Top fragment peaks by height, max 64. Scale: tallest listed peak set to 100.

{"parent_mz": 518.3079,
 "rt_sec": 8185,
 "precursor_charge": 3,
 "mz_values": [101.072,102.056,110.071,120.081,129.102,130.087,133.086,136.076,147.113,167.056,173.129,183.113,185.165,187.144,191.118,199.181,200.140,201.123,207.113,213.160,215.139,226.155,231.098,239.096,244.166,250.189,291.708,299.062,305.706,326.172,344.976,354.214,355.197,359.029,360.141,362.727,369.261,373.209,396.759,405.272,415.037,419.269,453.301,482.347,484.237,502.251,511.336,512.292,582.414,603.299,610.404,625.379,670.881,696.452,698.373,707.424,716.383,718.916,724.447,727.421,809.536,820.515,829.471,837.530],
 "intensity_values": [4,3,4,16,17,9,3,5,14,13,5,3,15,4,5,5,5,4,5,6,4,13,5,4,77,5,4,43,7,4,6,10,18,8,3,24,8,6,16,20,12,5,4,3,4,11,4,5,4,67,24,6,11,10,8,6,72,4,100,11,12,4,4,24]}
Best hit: VLRIQNILTEEPK - firm, 99%
Modifications: none | Formula: C69H121N19O21 | Precursor error: +2.2 ppm | Explained intensity: 75% | Source protein: Serum paraoxonase/arylesterase 1 (PON1, P27169) | Location: 304-316 | Protein's organism: Homo sapiens | Order not shown by the fragments: none
Interpreted peaks: 101.07 imm. Q | 102.06 imm. E | 129.10 y(1)-H2O | 130.09 y(1)-NH3 | 147.11 y(1) | 185.17 a(2) | 187.14 LT-CO internal | 213.16 b(2) | 215.14 LT internal | 226.16 y(2)-H2O | 231.10 TE internal | 244.17 y(2) | 305.71 b(5)^2+ | 354.21 b(6)-NH3^2+ | 355.20 y(3)-H2O | 360.14 TEE internal | 362.73 b(6)^2+ | 369.26 b(3) | 373.21 y(3) | 419.27 b(7)^2+ | 482.35 b(4) | 484.24 y(4)-H2O | 502.25 y(4) | 511.34 LRIQ internal | 512.29 RIQN internal | 603.30 y(5) | 610.40 b(5) | 670.88 y(11)^2+ | 696.45 a(6) | 698.37 y(6)-H2O | 707.42 b(6)-NH3 | 716.38 y(6) | 718.92 y(12)-NH3^2+ | 724.45 b(6) | 727.42 y(12)^2+ | 809.54 a(7) | 829.47 y(7) | 837.53 b(7)

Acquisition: Species of origin: Homo sapiens. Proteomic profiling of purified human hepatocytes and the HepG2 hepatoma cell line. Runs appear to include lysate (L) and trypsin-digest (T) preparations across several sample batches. Recorded for this sample: method: Q Exactive, LC-MS/MS. Fragmentation method: HCD.